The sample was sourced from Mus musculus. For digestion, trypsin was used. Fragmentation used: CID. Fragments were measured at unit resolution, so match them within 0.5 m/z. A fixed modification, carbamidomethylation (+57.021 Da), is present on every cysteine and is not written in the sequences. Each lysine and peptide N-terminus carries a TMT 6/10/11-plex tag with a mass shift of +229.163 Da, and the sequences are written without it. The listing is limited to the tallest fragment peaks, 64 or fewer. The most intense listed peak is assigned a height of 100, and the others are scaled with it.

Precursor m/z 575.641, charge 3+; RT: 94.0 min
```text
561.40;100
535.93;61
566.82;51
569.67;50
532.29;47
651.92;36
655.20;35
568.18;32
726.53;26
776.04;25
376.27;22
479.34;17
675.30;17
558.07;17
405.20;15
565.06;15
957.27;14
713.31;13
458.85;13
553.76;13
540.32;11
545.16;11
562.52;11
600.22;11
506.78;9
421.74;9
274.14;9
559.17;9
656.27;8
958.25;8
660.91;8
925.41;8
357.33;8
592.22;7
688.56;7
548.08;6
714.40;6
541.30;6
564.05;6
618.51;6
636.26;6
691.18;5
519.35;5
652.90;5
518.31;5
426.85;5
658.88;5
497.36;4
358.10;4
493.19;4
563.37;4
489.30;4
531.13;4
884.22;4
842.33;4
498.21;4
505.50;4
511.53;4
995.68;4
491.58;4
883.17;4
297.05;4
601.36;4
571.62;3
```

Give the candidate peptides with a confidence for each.
QEIIEDLSYMVR
How sure: very strong, 99%

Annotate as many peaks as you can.
b(7)++ at 535.93, p-H2O+++ at 569.67, b(9)-H2O++ at 651.92, y(5) at 655.20, y(4) at 568.18, b(10)++ at 726.53, b(11)++ at 776.04, b(6)++ at 479.34, y(11)-H2O++ at 675.30, y(3) at 405.20, b(6) at 957.27, b(4) at 713.31, b(3) at 600.22, y(8)++ at 506.78, b(5)++ at 421.74, y(2) at 274.14, y(5) M+1 at 656.27, b(6) M+1 at 958.25, b(9)++ at 660.91, b(4) M+1 at 714.40, b(5) at 842.33, b(3) M+1 at 601.36

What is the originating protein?
Protein argonaute-1 (Ago1, Q8CJG1), residues 634 to 645.

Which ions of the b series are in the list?
b3, b4, b5, b6, b7, b9, b10 and b11.

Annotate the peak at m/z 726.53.
Identity of m/z 726.53: b(10)++ - the first 10 residues (QEIIEDLSYM), charge 2+.